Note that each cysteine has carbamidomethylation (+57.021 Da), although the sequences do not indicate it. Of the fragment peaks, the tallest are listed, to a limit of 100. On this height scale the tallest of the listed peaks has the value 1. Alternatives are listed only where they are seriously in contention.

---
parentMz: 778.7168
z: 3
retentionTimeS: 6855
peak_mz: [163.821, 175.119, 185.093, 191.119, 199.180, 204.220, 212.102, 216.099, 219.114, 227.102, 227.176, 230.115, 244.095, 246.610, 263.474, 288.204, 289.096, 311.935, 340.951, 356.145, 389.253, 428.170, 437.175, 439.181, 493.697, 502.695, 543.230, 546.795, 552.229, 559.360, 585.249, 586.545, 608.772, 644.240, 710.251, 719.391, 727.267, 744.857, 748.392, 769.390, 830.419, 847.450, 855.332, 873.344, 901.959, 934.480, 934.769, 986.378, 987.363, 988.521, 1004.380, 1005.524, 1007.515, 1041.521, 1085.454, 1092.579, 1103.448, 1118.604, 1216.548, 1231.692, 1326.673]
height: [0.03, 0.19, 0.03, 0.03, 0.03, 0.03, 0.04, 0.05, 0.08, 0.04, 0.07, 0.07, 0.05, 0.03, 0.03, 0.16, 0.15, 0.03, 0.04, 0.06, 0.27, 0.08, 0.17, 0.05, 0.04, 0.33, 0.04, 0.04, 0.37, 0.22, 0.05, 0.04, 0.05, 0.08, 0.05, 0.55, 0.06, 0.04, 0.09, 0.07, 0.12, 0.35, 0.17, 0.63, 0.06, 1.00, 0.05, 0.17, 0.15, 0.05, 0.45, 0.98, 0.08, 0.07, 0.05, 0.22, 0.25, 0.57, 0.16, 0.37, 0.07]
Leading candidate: QCPEETQMVLLASQCGLTLR
Assignment confidence: 99%
Modifications: only the fixed ones | Precursor mass error: +4.6 ppm | Matched intensity: 76% | Bond coverage: 14 of 19 | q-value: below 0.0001 | Protein match: Ceramide synthase 4 (Cers4, Q9D6J1) | Protein positions: 93-112 | Order not shown by the fragments: Q1-C2, P3-E5, T6-Q7, G16-L17
Peak assignments: y(1) 175.119; internal LL-CO 199.180; internal TQ-H2O 212.102; internal SQ 216.099; internal PE 227.102; internal LL 227.176; internal TQ 230.115; y(2) 288.204; b(2) 289.096; internal PEE 356.145; y(3) 389.253; y(5) 559.360; b(5) 644.240; y(6) 719.391; b(6)-H2O 727.267; y(7)-NH3 830.419; y(7) 847.450; b(7)-H2O 855.332; b(7) 873.344; y(16)-NH3²⁺ 901.959; y(8) 934.480; b(8)-H2O 986.378; b(8)-NH3 987.363; b(8) 1004.380; y(9) 1005.524; b(9)-H2O 1085.454; b(9) 1103.448; y(10) 1118.604; b(10) 1216.548; y(11) 1231.692

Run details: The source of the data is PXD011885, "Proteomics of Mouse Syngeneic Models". Material from Mus musculus was analysed. Experimental condition: strain: EL4; tumor type: T cell lymphoma; extract: membrane-enriched fraction. Protease used: trypsin. The instrument in this experiment was Q Exactive; ions were fragmented by HCD.